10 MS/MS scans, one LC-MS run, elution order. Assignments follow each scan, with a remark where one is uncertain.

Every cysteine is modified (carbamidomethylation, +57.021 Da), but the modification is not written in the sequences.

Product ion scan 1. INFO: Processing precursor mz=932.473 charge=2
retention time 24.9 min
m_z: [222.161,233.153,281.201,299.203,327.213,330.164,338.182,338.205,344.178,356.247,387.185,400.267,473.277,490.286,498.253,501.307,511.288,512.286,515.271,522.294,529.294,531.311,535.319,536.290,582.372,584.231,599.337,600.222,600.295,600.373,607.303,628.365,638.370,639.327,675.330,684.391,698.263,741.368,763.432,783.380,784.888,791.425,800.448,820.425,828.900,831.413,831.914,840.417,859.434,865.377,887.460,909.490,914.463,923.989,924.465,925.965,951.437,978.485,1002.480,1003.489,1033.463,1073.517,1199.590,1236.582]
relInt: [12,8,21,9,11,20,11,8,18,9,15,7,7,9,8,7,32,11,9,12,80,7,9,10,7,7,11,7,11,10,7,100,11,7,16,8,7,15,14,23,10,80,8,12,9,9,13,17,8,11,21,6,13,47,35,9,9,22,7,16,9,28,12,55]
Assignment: GKITEVYADSYFNTKK (prob. 90%)
Explained intensity: 52%
Observed mass: 1862.931 Da
Order not fixed by the main ion series: G1-I3, T4-E5, S10-F12, N13-K15
Assigned peaks: b6 (628.365), b5 (529.294), b7 (791.425), y10 (1236.582), b5-H2O (511.288), y9 (1073.517), y13²⁺ (783.380), b3-H2O (281.201), y7 (887.460), internal-TEV (330.164), internal-ITE (344.178), a7 (763.432), y14-NH3²⁺ M+1 (831.914), a6 (600.373), y14-NH3²⁺ (831.413), b3 (299.203), y4 (490.286), b15²⁺ (859.434), y4-NH3 (473.277), y8 (1002.480)

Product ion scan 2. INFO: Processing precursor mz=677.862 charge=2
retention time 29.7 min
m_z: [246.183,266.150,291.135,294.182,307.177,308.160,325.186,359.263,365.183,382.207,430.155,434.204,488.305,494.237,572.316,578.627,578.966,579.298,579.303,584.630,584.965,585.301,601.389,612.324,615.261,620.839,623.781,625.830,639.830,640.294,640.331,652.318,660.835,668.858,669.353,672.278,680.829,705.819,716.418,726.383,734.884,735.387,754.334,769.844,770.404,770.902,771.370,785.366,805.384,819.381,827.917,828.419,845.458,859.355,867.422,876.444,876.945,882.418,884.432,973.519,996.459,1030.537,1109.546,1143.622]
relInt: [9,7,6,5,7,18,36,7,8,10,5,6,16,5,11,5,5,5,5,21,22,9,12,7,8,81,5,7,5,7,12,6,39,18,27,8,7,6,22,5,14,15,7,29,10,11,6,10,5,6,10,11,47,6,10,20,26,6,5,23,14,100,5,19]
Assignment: NPLGQEDIEIVK (prob. 99%)
Explained intensity: 57%
Observed mass: 1353.709 Da
Order not fixed by the main ion series: V11-K12
Assigned peaks: y9 (1030.537), y11²⁺ (620.839), y7 (845.458), b3 (325.186), precursor-NH3²⁺ (669.353), y8 (973.519), y6 (716.418), y10 (1143.622), precursor-H2O²⁺ (668.858), b3-NH3 (308.160), y4 (488.305), b9 (996.459), y5 (601.389), y10²⁺ (572.316), b8 (867.422), b4 (382.207), y2 (246.183), b4-NH3 (365.183), internal-PLGQED (640.294), y11-NH3²⁺ (612.324), b3-H2O (307.177), y3 (359.263), b7 (754.334), internal-GQED (430.155), b10 (1109.546)

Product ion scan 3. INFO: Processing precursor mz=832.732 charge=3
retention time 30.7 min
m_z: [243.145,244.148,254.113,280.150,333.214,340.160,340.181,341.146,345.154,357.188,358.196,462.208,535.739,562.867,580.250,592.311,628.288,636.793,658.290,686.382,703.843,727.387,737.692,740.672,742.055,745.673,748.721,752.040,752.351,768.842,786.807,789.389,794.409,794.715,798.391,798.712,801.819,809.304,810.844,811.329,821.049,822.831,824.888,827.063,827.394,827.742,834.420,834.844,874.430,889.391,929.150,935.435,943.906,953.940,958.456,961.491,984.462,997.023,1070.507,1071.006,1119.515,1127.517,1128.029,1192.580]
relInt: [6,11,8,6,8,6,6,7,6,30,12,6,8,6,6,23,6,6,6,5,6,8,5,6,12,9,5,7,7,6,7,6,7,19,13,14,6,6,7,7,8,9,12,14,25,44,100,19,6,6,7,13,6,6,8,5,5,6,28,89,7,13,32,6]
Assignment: NKNPETEQESLYKDLDQMSVK (prob. 90%)
Explained intensity: 24%
Observed mass: 2495.174 Da
Order not fixed by the main ion series: P4-E9, S10-K13, D14-D16, Q17-M18, S19-K21
Assigned peaks: b3 (357.188), y18²⁺ (1070.507), precursor-NH3³⁺ M+1 (827.394), y5 (592.311), y20³⁺ (794.715), precursor-NH3³⁺ (827.063), y8 (935.435), y19²⁺ (1127.517), y3 (333.214), b9²⁺ (535.739), b2 (243.145), b8-H2O²⁺ (462.208), b3-NH3 (340.160)

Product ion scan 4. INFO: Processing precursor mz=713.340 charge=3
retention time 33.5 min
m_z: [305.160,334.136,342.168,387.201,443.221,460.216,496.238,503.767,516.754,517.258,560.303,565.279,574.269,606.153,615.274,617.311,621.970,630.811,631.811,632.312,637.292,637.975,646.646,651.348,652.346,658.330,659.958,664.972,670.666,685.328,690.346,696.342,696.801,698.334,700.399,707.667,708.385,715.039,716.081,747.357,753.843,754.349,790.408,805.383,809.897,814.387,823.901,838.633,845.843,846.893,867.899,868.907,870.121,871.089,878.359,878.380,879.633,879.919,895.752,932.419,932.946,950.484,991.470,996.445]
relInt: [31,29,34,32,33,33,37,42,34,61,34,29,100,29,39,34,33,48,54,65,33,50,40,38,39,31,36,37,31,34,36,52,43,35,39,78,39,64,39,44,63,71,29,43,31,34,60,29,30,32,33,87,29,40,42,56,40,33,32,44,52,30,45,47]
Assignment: LDREGKDAFDLMDEVEQK (prob. 99%)
Explained intensity: 27%
From protein: Peptide chain release factor 3 (prfC, A0ABY0M6B8)
Observed mass: 2136.998 Da
Order not fixed by the main ion series: L1-A8, M12-D13, E14-V15
Assigned peaks: b10²⁺ (574.269), precursor-NH3³⁺ (707.667), b13²⁺ M+1 (754.349), b13²⁺ (753.843), y7 (878.380), b11²⁺ (630.811), b17²⁺ (996.445), y8 (991.470), b16²⁺ (932.419), y8²⁺ (496.238), b9²⁺ (516.754), b8²⁺ (443.221), b15²⁺ (867.899), internal-DAF (334.136)

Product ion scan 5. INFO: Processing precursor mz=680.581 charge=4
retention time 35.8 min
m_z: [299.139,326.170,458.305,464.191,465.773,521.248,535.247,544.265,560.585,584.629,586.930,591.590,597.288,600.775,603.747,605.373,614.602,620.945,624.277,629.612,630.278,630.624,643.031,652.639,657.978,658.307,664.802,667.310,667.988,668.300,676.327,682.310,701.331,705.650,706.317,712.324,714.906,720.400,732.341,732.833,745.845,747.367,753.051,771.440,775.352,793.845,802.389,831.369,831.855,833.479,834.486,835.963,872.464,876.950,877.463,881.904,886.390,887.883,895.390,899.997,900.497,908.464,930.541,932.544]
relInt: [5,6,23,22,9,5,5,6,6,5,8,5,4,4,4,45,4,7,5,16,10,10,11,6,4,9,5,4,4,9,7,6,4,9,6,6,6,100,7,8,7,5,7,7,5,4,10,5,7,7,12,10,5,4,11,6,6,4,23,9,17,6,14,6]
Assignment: YYHPEYEDHLKADQPLDFGLIR (prob. 90%)
Explained intensity: 49%
Observed mass: 2718.295 Da
Order not fixed by the main ion series: Y1-H3, P4-D13, G19-R22
Assigned peaks: y6 (720.400), y5 (605.373), y4 (458.305), b14²⁺ (895.390), b3 (464.191), b15³⁺ (629.612), y8 (930.541), y8²⁺ (465.773), b17³⁺ (705.650), y7 (833.479), precursor-NH3⁴⁺ (676.327), internal-PLD (326.170), b14-H2O²⁺ (886.390), a2 (299.139), b13²⁺ (831.369), b16³⁺ (667.310)

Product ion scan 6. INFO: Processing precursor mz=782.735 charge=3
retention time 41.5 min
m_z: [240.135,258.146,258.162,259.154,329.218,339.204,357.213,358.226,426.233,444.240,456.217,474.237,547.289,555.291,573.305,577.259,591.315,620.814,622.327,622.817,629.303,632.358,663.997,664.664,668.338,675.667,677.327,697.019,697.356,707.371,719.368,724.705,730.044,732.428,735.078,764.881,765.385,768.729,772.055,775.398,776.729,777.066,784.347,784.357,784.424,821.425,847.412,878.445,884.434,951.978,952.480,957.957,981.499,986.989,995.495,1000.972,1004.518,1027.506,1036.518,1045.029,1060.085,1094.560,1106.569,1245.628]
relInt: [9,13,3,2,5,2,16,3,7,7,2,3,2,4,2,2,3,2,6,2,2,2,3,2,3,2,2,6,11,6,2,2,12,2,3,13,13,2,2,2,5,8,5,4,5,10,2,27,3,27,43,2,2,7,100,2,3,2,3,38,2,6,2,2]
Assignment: ASVVSFNIDGIHPYDVGSIIDK (prob. 99%)
Explained intensity: 82%
Observed mass: 2345.183 Da
Order not fixed by the main ion series: A1-S2, G10-H12, P13-V16, G17-K22
Assigned peaks: y18²⁺ (995.495), y17²⁺ M+1 (952.480), y19²⁺ (1045.029), y16²⁺ (878.445), y17²⁺ (951.978), b4 (357.213), y14²⁺ M+1 (765.385), b3 (258.146), y14²⁺ (764.881), y20³⁺ (730.044), y19³⁺ M+1 (697.356), y15²⁺ (821.425), b3-H2O (240.135), precursor-NH3³⁺ (777.066), b5 (444.240), y18-NH3²⁺ (986.989), b5-H2O (426.233), y13²⁺ (707.371), y19³⁺ (697.019), y20²⁺ (1094.560), a4 (329.218), precursor-H2O³⁺ (776.729), b6 (591.315), y19-NH3²⁺ (1036.518), y10 (1106.569), b12²⁺ (620.814), b4-H2O (339.204), y6 (632.358), b6-H2O (573.305)

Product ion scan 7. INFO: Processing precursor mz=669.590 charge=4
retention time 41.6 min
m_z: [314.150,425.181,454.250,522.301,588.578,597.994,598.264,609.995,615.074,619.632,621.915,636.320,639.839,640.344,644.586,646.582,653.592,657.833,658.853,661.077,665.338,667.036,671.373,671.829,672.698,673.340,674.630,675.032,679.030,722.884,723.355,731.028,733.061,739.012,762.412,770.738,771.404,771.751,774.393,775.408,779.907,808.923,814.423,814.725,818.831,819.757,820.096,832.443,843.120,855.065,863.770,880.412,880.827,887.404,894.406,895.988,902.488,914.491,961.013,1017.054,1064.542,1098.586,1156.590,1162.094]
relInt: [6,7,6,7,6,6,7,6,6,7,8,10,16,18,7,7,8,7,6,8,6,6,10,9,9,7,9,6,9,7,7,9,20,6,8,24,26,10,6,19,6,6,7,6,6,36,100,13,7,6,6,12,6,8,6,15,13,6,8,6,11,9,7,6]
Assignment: SMFNYLEKLDGVTLYFNHEVKK (prob. 90%)
Explained intensity: 40%
Observed mass: 2674.331 Da
Order not fixed by the main ion series: S1-M2, L6-E7, K8-L9, D10-V12, T13-L14, Y15-K22
Assigned peaks: y20³⁺ M+1 (820.096), y20³⁺ (819.757), y19³⁺ (770.738), y13²⁺ (775.408), y10²⁺ M+1 (640.344), y10²⁺ (639.839), y15²⁺ (895.988), y8 (1064.542), y18²⁺ (1098.586), internal-FNY (425.181), y17²⁺ (1017.054), y20⁴⁺ (615.074), precursor-NH3⁴⁺ (665.338)

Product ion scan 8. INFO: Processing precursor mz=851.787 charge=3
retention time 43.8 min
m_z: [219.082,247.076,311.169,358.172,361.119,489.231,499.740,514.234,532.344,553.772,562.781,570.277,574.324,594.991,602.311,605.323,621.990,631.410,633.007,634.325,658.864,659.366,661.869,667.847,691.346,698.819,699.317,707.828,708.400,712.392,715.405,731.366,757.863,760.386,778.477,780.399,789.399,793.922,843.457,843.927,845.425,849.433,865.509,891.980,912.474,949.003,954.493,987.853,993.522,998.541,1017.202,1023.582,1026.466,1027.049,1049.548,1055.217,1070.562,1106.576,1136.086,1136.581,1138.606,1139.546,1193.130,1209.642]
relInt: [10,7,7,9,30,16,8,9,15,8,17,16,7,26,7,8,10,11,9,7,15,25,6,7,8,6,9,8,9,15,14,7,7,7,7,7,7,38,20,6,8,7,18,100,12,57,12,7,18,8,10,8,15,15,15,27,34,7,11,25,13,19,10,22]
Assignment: TIDTLHVSQEIPLYDLEAVAGLR (prob. 60%)
Observed mass: 2552.339 Da
Assigned peaks: b10²⁺ (562.781), y12²⁺ (658.864), y7 (715.405), b10-H2O²⁺ (553.772), y10 (1106.576), b8-H2O (849.433), b12²⁺ (667.847)

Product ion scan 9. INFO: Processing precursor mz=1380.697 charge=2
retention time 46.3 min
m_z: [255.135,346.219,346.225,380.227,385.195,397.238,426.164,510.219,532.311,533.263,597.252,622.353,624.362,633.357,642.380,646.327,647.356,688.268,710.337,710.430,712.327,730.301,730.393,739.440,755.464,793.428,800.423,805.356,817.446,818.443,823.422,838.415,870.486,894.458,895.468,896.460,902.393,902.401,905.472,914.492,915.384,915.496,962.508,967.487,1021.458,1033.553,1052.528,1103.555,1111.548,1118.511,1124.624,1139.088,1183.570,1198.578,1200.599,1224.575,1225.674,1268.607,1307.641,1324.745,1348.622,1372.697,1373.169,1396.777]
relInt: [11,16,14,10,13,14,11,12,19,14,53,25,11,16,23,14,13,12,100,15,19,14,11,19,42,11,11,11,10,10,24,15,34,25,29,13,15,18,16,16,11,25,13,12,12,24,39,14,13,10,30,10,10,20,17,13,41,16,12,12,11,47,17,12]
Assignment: LITSLNLDYSDSIAAMSAAILSM[Oxidation]SEK (prob. 90%)
Explained intensity: 36%
Observed mass: 2759.379 Da
Order not fixed by the main ion series: L1-N6, S10-A15, S17-A18, M23-K26
Assigned peaks: y6 (710.337), y5 (597.252), b7 (755.464), y10 (1052.528), b8 (870.486), y8 M+1 (895.468), y8 (894.458), b9 (1033.553), y7 (823.422), b6 (642.380), b10-NH3 (1103.555), y13-H2O (1307.641), y4 (510.219), y11 (1183.570)

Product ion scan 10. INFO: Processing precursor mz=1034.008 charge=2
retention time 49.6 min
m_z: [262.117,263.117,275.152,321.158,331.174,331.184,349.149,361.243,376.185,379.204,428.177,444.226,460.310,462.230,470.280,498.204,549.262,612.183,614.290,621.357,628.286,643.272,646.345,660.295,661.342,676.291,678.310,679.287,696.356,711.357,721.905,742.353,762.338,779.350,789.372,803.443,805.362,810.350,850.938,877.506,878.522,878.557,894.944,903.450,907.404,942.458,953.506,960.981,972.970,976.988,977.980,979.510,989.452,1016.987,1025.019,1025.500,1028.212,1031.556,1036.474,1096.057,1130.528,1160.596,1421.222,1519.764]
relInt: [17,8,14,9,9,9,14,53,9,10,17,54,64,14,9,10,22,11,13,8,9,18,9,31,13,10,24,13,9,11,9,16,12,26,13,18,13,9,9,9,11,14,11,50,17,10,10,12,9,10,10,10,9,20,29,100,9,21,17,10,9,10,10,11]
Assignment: NFSLSETQEDLDEVVITK (prob. 99%)
Explained intensity: 54%
Observed mass: 2066.001 Da
Order not fixed by the main ion series: D10-L11, D12-V14, I16-K18
Assigned peaks: precursor-NH3²⁺ (1025.500), y4 (460.310), b4-H2O (444.226), y3 (361.243), y16²⁺ (903.450), b6-H2O (660.295), b7 (779.350), b6 (678.310), b5 (549.262), y9 (1031.556), y7 (803.443), b2 (262.117), b8 (907.404), b3 (349.149), b4 (462.230), b7-NH3 (762.338), y16-NH3²⁺ (894.944), y10 (1160.596), y17²⁺ (976.988), y15-H2O²⁺ (850.938), a3 (321.158)

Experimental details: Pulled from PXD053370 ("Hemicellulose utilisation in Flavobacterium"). The sample derives from Flavobacterium sp. F52. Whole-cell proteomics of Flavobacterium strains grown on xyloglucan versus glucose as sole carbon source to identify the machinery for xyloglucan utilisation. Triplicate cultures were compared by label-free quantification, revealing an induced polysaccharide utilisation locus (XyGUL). Recorded for this sample: strain: DSM2064 (UW101); material: whole cells; medium: minimal A medium with glucose. Digestion of the proteins employed trypsin. MS instrument: Orbitrap Fusion.